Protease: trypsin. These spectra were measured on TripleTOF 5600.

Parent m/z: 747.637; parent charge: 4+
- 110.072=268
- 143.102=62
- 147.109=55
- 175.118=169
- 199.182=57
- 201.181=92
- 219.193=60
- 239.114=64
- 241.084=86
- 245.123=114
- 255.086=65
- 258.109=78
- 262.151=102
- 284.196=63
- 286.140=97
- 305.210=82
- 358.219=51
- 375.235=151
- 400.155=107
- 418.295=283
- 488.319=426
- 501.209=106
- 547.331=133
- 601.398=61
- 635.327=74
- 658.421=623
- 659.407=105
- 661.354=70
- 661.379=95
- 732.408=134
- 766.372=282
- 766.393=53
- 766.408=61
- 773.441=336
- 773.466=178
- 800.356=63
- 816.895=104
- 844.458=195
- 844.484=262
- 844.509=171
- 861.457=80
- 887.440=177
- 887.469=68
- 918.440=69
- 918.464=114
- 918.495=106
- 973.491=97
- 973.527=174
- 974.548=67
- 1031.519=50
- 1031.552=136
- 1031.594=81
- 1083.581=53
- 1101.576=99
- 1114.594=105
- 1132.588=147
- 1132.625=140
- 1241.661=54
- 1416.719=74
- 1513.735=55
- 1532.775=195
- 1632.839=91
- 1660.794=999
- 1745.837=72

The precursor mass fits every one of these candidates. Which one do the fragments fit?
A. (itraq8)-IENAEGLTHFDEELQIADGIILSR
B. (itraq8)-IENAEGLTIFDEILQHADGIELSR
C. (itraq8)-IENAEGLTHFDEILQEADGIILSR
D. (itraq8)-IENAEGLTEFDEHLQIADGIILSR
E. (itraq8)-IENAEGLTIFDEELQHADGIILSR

The answer is C. In terms of matched b and y ions, the counts are 19 for A, 11 for B, 22 for C, 16 for D and 16 for E.

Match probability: 0.99
Labelled peaks: 110.072 imm(H) | 175.118 y1 | 239.114 TH internal | 245.123 y2-17 | 258.109 QE internal | 262.151 y2 | 284.196 GII internal | 286.140 DGI internal | 305.210 whole tag | 375.235 y3 | 418.295 b1 | 488.319 y4 | 501.209 THFD internal | 547.331 b2 | 601.398 y5 | 635.327 b9^2 | 658.421 y6 | 661.379 b3 | 732.408 b4 | 766.393 b11^2 | 773.441 y7 | 844.484 y8 | 861.457 b5 | 887.440 b13^2 | 918.495 b6 | 973.527 y9 | 1031.552 b7 | 1083.581 y10-18 | 1101.576 y10 | 1114.594 b8-18 | 1132.625 b8 | 1416.719 b10 | 1513.735 b11-18 | 1660.794 b12